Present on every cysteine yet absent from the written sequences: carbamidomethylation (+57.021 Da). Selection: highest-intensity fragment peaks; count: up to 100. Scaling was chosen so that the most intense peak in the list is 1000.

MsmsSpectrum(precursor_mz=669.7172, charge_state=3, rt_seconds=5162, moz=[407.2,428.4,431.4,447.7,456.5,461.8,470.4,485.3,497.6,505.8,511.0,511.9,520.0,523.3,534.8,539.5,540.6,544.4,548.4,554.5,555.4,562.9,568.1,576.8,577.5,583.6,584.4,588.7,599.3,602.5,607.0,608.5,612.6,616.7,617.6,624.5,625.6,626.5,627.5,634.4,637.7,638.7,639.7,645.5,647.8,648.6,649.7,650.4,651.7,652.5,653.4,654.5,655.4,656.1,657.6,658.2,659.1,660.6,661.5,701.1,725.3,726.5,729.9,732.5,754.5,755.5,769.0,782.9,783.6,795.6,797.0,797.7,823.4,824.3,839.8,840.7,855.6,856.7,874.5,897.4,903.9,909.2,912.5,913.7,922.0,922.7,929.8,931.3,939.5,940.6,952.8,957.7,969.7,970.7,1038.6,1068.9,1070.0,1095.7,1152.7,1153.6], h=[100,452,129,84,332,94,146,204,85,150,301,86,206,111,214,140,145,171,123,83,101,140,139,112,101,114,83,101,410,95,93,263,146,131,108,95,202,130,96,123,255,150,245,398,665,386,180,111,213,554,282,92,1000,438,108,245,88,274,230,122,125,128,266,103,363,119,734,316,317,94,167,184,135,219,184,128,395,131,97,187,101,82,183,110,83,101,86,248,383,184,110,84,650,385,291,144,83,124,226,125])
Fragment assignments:
m/z 431.4: y3
m/z 544.4: y4
m/z 645.5: y5
m/z 855.6: y7
m/z 428.4: y7++
m/z 912.5: y8
m/z 969.7: y9
m/z 534.8: y10++
m/z 939.5: b8
m/z 470.4: b8++
m/z 1038.6: b9
m/z 520.0: b9++
m/z 1095.7: b10
m/z 1152.7: b11
m/z 625.6: b12++
m/z 732.5: b14++
m/z 931.3: b17++
m/z 511.0: b9-H2O++
m/z 856.7: y7 iso1
m/z 913.7: y8 iso1
m/z 940.6: b8 iso1
m/z 970.7: y9 iso1
m/z 1153.6: b11 iso1
Putative IDs: {"LFSRGNTYVGGPITLIK[Carbamyl]K": 0.85, "something unlisted": 0.15}
PTMs: carbamylation on K17 | Elemental formula: C92H151N25O25 | Matched intensity: 28% | Backbone bonds with an ion: 9 of 17 | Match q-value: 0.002 | Protein match: Sulfate adenylyltransferase (sat, O34764) | Protein positions: 137-154 | Species: Bacillus subtilis | Measured neutral mass: 2006.130 Da | Order taken from the database: L1-Y8, I16-K17

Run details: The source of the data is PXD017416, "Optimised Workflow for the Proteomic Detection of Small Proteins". The material is from Bacillus subtilis subsp. subtilis str. 168. Sample conditions: strain: 168 trp+; material: cells; extract: Lys-C digest; method: LTQ Orbitrap Elite, CID. Fragmentation: CID. Low-resolution MS/MS; allow 0.5 m/z on fragment masses.